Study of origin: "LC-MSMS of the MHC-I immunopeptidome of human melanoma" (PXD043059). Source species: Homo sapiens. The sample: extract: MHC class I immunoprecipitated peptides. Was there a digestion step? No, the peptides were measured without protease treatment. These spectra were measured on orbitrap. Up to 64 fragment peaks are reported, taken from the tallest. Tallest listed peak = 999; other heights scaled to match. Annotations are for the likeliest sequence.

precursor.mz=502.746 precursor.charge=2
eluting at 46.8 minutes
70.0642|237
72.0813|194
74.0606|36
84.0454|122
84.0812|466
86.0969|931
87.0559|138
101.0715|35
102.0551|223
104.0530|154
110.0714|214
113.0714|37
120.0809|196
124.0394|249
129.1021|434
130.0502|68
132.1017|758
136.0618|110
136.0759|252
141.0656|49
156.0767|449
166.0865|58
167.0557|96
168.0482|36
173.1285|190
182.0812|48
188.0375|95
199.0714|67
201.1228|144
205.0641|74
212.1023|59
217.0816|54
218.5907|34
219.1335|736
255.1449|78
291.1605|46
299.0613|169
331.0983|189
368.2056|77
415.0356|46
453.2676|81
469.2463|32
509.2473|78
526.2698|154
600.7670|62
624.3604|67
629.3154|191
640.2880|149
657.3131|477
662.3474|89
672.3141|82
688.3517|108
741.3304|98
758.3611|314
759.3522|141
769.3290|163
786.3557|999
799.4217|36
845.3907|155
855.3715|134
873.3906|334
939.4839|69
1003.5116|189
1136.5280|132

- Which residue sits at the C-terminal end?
  Leucine or isoleucine (L/I)

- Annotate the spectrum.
  y1 132.10
y2 219.13
b2 212.10
b3 368.21
b4 469.25
b5 526.27
b6 657.31
b7 786.36
b8 873.39
y2-H2O 201.12
b5-NH3 509.25
b6-NH3 640.29
b7-NH3 769.33
b8-H2O 855.37
a1 87.06
a6 629.32
a7 758.36
a8 845.39
int(ES-H2O) 199.07
int(ES) 217.08
int(PRTGME) 672.31
imm. P 70.06
imm. T 74.06
imm. E-H2O 84.05
imm. L/I 86.10
imm. E 102.06
imm. M 104.05

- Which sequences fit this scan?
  {"NPRTGMESL": 0.99}

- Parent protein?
  Pre-mRNA-splicing factor ATP-dependent RNA helicase DHX16 (DHX16, O60231), residues 701 to 709.